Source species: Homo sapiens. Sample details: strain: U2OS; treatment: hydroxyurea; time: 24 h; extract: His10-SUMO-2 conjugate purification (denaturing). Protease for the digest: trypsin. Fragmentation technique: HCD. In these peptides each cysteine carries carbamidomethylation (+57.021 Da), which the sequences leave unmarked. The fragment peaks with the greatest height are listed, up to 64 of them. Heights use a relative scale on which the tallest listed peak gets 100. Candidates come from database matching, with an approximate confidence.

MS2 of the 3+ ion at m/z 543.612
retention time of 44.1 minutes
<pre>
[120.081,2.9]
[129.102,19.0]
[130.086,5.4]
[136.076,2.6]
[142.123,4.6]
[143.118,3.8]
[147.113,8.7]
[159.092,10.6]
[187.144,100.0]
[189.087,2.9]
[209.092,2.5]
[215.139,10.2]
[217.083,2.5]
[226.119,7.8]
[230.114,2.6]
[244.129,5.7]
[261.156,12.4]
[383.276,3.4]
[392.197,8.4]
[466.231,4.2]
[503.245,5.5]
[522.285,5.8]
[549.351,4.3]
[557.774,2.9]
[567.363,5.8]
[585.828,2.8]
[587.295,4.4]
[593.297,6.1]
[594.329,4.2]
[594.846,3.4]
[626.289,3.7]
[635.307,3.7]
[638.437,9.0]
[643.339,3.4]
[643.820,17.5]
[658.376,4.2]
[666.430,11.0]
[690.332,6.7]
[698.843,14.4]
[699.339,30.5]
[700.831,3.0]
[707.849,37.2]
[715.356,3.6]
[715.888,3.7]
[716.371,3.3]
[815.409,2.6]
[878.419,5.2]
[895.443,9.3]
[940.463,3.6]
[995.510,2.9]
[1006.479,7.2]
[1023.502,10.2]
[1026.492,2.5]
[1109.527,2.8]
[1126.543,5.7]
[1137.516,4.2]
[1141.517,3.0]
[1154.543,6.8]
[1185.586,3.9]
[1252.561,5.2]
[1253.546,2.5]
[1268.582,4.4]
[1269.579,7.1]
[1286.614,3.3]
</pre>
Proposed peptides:
- TIQTAFRQYQMNK	secure, 99%
Modified residues: none
Explained intensity: 57%
Cleavages seen: 7 of 12
Protein: IQ motif and SEC7 domain-containing protein 1 (IQSEC1, Q6DN90)
Protein positions: 140-152
Protein's organism: Homo sapiens
Peak identities: [(120.081, "F immonium"), (129.102, "y1-H2O"), (130.086, "y1-NH3"), (136.076, "Y immonium"), (147.113, "y1"), (187.144, "a2"), (215.139, "b2"), (230.114, "internal-QT"), (244.129, "y2-NH3"), (261.156, "y2"), (392.197, "y3"), (557.774, "y8 2+"), (593.297, "y9 2+"), (635.307, "y10-NH3 2+"), (643.820, "y10 2+"), (698.843, "y11-H2O 2+"), (699.339, "y11-NH3 2+"), (707.849, "y11 2+"), (1185.586, "y9")]